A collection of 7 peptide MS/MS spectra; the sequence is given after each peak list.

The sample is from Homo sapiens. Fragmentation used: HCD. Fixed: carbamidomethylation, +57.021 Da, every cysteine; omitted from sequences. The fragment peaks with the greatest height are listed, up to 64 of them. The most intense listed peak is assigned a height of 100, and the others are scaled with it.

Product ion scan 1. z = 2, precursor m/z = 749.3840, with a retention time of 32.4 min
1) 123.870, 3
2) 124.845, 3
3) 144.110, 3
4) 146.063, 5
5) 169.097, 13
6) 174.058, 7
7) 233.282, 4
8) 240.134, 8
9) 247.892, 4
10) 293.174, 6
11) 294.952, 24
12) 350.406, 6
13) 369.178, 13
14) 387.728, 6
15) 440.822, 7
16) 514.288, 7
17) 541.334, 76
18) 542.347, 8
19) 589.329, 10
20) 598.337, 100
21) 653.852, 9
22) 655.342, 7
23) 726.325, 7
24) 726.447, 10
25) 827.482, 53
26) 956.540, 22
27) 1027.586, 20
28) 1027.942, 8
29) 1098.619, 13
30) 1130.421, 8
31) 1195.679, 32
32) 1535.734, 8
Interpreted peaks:
541.334 y5
726.447 y7
956.540 y9
1027.586 y10
514.288 y10++
1098.619 y11
1195.679 y12
598.337 y12++
174.058 b1
589.329 y12-H2O++
653.852 y13-H2O++
146.063 a1
169.097 int PA
240.134 int PAA
369.178 int EPAA
First choice: [+42.0106]-MEPAAETGKPPTVK
Confidence: almost certain
Formula: C65H108N16O22S; Protein's organism: Homo sapiens

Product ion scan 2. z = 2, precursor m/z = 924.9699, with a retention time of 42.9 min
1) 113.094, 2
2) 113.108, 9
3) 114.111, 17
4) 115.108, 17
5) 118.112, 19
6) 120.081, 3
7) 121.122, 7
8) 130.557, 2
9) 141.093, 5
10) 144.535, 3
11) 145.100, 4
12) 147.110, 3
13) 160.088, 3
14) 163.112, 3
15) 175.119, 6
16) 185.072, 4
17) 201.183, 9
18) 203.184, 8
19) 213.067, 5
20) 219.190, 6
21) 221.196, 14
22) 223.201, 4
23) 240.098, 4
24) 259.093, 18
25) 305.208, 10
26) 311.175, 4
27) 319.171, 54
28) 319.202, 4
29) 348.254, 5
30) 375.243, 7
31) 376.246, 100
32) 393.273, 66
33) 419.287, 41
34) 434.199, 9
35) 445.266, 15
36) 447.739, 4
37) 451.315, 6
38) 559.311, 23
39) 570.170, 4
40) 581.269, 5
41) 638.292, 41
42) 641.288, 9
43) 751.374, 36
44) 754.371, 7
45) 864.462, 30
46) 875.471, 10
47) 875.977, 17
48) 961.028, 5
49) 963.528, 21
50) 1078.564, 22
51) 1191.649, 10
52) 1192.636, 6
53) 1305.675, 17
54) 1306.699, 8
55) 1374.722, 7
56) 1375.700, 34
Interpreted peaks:
175.119 y1
319.171 y3
434.199 y4
581.269 y5
638.292 y6
751.374 y7
864.462 y8
963.528 y9
1078.564 y10
1191.649 y11
1305.675 y12
120.081 immonium F
First choice: [+42.0106]-AAKACNLDVILGFDGSR
Confidence: highly likely
Formula: C79H129N23O26S; Protein's organism: Homo sapiens

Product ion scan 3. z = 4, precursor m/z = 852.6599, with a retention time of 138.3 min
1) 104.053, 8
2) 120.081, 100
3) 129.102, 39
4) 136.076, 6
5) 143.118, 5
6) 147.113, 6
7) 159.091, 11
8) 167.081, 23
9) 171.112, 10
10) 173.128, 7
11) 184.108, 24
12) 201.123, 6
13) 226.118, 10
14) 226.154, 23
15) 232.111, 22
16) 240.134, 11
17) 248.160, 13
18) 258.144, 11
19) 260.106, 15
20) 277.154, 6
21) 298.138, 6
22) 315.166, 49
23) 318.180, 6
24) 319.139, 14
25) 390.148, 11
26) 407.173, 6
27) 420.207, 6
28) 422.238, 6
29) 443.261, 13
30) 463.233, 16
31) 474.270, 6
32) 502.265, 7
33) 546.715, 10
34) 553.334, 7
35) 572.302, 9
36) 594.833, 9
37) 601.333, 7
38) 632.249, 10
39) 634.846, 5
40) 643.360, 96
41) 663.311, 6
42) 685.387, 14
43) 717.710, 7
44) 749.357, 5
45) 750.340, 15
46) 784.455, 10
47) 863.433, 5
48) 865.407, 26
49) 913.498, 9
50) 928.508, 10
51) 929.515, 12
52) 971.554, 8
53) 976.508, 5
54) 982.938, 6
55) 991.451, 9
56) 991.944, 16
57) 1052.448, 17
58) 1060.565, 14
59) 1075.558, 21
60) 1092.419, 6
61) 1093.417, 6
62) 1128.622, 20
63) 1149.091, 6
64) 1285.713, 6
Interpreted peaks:
315.166 y3
443.261 y4
572.302 y5
685.387 y6
784.455 y7
913.498 y8
1060.565 y9
594.833 y10++
1285.713 y11
643.360 y11++
976.508 y16++
1075.558 y18++
1149.091 y19++
260.106 b2
407.173 b3
298.138 y3-NH3
634.846 y11-NH3++
390.148 b3-NH3
632.249 b6-NH3
1092.419 b10-H2O
1052.448 b18-H2O++
232.111 a2
226.118 int PQ
226.154 int PK
240.134 int EK-H2O
258.144 int EK
319.139 int FGN
474.270 int PTFK
502.265 int PKFE
601.333 int PKFEV
104.053 immonium M
120.081 immonium F
1093.417 b10-H2O isotope
First choice: QMFGNADMNTFPTFKFEDPKFEVIEKPQA via the M+1 peak
Confidence: highly likely
Formula: C156H228N36O46S2; Protein's organism: Homo sapiens

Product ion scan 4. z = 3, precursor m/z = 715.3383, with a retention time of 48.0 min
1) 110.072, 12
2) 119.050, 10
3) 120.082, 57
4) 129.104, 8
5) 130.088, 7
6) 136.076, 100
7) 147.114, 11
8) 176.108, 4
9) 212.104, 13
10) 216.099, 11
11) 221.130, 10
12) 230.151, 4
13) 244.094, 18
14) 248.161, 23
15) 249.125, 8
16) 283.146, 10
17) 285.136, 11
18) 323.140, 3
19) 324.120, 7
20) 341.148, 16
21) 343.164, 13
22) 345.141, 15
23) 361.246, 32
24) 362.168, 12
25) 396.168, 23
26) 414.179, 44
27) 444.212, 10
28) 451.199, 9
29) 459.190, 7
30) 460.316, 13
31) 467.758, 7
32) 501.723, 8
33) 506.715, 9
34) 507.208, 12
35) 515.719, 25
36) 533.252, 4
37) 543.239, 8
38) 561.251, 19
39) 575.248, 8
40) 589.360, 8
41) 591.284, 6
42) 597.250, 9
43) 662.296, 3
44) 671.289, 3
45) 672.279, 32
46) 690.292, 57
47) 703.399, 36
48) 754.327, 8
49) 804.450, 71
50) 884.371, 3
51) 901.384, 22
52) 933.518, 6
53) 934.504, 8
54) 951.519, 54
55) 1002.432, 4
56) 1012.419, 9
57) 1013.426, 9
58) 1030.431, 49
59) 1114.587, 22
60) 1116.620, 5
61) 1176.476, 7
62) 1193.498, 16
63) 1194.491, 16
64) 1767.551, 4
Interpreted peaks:
147.114 y1
248.161 y2
361.246 y3
460.316 y4
589.360 y5
703.399 y6
804.450 y7
951.519 y8
1114.587 y9
414.179 b3
561.251 b4
690.292 b5
901.384 b7
451.199 b7++
1030.431 b8
515.719 b8++
1193.498 b9
597.250 b9++
129.104 y1-H2O
130.088 y1-NH3
230.151 y2-H2O
933.518 y8-H2O
934.504 y8-NH3
396.168 b3-H2O
543.239 b4-H2O
672.279 b5-H2O
884.371 b7-NH3
1012.419 b8-H2O
506.715 b8-H2O++
507.208 b8-NH3++
1176.476 b9-NH3
249.125 a2
533.252 a4
662.296 a5
1002.432 a8
212.104 int PN
216.099 int TN
244.094 int NE
285.136 int FH
341.148 int EPN
343.164 int NEV
345.141 int TNE
444.212 int TNEV
110.072 immonium H
120.082 immonium F
136.076 immonium Y
1013.426 b8-H2O isotope
First choice: EFHFEPNEYFTNEVLTK
Confidence: almost certain
Formula: C100H138N22O31; Protein's organism: Homo sapiens

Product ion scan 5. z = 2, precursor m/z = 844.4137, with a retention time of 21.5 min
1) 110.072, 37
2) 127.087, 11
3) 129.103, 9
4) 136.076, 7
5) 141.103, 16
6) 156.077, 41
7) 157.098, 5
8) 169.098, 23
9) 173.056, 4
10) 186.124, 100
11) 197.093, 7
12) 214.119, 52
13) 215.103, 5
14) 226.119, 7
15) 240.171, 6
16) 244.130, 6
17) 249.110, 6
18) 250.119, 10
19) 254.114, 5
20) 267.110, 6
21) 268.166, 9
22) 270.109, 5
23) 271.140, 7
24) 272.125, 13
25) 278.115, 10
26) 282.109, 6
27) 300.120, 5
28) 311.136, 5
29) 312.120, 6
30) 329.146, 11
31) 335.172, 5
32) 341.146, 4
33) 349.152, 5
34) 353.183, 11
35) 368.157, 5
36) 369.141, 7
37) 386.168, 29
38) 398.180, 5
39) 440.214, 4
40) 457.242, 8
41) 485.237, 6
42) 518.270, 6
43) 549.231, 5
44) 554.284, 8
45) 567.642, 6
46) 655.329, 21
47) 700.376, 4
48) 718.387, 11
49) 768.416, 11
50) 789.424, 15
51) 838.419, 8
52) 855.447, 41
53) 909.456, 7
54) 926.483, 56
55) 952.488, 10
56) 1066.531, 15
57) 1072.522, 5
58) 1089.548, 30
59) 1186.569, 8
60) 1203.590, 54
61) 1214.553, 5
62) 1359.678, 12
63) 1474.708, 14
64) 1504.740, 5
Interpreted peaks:
156.077 y1
398.180 y3
554.284 y4
655.329 y5
768.416 y6
855.447 y7
926.483 y8
1089.548 y9
1203.590 y10
1359.678 y12
1474.708 y13
214.119 b2
329.146 b3
386.168 b4
485.237 b5
267.110 y2-NH3
838.419 y7-NH3
909.456 y8-NH3
1072.522 y9-NH3
1186.569 y10-NH3
197.093 b2-NH3
311.136 b3-H2O
312.120 b3-NH3
368.157 b4-H2O
369.141 b4-NH3
186.124 a2
457.242 a5
129.103 int GV-CO
157.098 int GV
173.056 int DG
215.103 int VD
250.119 int NY-CO
271.140 int GVN
272.125 int VDG
278.115 int NY
349.152 int NYA
110.072 immonium H
136.076 immonium Y
First choice: NVDGVNYASITRNQH
Confidence: almost certain
Formula: C70H110N24O25; Protein's organism: Homo sapiens

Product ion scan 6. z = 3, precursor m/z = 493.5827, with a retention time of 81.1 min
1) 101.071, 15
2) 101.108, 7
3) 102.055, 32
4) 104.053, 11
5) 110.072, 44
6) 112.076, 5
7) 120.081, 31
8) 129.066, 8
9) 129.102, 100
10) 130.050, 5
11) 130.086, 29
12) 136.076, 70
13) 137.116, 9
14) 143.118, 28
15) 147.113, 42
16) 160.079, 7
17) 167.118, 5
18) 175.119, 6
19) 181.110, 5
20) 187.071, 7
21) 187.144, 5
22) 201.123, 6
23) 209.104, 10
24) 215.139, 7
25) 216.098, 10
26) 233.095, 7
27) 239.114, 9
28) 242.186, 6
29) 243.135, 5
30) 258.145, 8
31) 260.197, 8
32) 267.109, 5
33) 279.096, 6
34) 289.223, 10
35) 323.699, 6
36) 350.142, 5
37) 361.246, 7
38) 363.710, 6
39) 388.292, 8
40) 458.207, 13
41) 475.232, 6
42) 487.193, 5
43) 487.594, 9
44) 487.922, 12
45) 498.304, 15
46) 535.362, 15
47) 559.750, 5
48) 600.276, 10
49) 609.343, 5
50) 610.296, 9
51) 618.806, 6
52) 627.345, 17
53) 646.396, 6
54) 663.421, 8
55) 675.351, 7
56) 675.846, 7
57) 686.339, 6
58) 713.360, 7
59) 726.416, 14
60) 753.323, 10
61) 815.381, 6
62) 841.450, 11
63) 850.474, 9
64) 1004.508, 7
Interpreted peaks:
147.113 y1
260.197 y2
361.246 y3
498.304 y4
627.345 y5
726.416 y6
363.710 y6++
841.450 y7
1004.508 y8
610.296 y10++
475.232 b4
753.323 b6
559.750 b9++
129.102 y1-H2O
130.086 y1-NH3
242.186 y2-H2O
458.207 b4-NH3
101.108 a1
187.144 int TI-CO
215.139 int TI
216.098 int TN
233.095 int MT
239.114 int HT
267.109 int EH
279.096 int YD
102.055 immonium E
104.053 immonium M
110.072 immonium H
136.076 immonium Y
First choice: KMTNYDVEHTIK
Confidence: almost certain
Formula: C64H103N17O21S; Protein's organism: Homo sapiens

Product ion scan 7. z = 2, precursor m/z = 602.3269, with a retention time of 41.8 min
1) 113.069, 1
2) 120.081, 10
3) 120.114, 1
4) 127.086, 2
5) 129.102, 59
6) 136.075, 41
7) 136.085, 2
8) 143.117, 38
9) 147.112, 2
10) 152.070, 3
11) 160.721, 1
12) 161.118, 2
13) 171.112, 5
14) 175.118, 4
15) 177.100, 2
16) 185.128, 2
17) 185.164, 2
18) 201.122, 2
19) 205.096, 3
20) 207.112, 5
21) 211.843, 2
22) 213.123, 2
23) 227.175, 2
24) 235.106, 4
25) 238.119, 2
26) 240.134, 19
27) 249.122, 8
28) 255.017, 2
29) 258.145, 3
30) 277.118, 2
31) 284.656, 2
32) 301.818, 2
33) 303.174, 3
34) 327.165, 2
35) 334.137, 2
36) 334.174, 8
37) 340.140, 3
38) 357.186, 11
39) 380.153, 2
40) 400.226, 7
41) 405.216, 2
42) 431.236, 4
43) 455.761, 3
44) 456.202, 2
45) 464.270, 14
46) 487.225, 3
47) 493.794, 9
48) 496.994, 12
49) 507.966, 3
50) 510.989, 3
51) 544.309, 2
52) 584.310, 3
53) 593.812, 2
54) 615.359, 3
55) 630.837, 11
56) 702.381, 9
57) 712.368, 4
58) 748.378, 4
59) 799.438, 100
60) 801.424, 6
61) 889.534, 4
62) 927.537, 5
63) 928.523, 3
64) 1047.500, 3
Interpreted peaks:
175.118 y1
303.174 y2
431.236 y3
615.359 y5
702.381 y6
799.438 y7
400.226 y7++
927.537 y8
464.270 y8++
277.118 b2
405.216 b3
455.761 y8-NH3++
249.122 a2
593.812 parent-NH3++
120.081 immonium F
First choice: FEKPSAIQQR
Confidence: almost certain
Formula: C53H86N16O16